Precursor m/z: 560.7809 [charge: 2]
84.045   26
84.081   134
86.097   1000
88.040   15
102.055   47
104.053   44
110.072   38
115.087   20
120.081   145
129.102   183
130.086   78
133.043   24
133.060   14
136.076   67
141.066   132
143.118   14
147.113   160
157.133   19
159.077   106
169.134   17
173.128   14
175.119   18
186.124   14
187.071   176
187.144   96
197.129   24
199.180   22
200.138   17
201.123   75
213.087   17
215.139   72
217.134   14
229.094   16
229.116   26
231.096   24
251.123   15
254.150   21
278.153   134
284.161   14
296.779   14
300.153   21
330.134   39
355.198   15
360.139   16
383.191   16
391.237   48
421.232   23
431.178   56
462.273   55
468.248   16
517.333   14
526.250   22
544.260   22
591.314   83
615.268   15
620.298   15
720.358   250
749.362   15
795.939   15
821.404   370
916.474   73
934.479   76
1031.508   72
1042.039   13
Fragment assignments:
| m/z | ion |
|---|---|
| 147.113 | y1 |
| 278.153 | y2 |
| 391.237 | y3 |
| 462.273 | y4 |
| 591.314 | y5 |
| 720.358 | y6 |
| 821.404 | y7 |
| 934.479 | y8 |
| 187.071 | b2 |
| 300.153 | b3 |
| 129.102 | y1-H2O |
| 130.086 | y1-NH3 |
| 916.474 | y8-H2O |
| 1031.508 | y9-H2O |
| 383.191 | b4-H2O |
| 159.077 | a2 |
| 187.144 | internal LT-CO |
| 197.129 | internal LT-H2O |
| 201.123 | internal DL-CO |
| 213.087 | internal TE-H2O |
| 215.139 | internal LT |
| 229.116 | internal DL |
| 231.096 | internal TE |
| 360.139 | internal TEE |
| 431.178 | internal TEEA |
| 84.045 | imm E-H2O |
| 84.081 | imm K-NH3 |
| 86.097 | imm L/I |
| 88.040 | imm D |
| 102.055 | imm E |
| 104.053 | imm M |
Call: ADLTEEAIMK (confidence 0.99)
PTMs: none
Formula: C47H81N11O18S
Error: -0.8 ppm
Share of listed intensity explained: 80%
Cleavages seen: 8 of 9
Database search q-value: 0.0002
Source protein: Coactosin-like protein (NEMVEDRAFT_v1g199483, A7RMX1)
Location: 125-134

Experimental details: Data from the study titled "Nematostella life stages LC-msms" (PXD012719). Source species: Nematostella vectensis. The sample was digested using trypsin. Instrument | Q Exactive. Fragment peaks have been charge-reduced to 1+ wherever their charge could be determined.